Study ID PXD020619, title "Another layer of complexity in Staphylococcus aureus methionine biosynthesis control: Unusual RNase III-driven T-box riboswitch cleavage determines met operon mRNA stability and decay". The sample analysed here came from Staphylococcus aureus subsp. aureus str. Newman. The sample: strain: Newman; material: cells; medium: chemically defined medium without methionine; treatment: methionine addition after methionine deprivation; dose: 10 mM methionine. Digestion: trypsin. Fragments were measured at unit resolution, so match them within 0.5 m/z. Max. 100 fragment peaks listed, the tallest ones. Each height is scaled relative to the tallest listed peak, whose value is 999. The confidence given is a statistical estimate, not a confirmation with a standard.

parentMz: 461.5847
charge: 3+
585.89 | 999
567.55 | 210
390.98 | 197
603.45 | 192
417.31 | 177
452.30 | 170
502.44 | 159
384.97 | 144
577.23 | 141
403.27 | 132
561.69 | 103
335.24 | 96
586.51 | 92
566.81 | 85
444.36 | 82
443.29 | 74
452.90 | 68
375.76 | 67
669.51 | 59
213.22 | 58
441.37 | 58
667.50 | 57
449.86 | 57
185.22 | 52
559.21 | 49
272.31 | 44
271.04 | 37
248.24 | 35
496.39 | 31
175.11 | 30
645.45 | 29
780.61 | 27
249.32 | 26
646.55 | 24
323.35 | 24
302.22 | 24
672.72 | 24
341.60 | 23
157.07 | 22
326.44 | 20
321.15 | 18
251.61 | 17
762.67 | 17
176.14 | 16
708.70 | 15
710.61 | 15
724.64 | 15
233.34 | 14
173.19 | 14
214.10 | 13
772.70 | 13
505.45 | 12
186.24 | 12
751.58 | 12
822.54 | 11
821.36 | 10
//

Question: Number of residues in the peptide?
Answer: Length: 13 residues.

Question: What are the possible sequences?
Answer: LVPGEGNITVNNR 0.99

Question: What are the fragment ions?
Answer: [(175.11, "y1"), (185.22, "a2"), (213.22, "b2"), (272.31, "y2-NH3"), (302.22, "y5++"), (390.98, "b8++"), (403.27, "y3"), (441.37, "b9++"), (444.36, "y8++"), (496.39, "b5"), (502.44, "y4"), (585.89, "y11++"), (603.45, "y5"), (667.50, "b7"), (780.61, "b8")]

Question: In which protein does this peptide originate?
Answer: Small ribosomal subunit protein uS9 (rpsI, A6QJ59), residues 21 to 33.

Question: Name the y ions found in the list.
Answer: y1, y3, y4, y5, y8 and y11.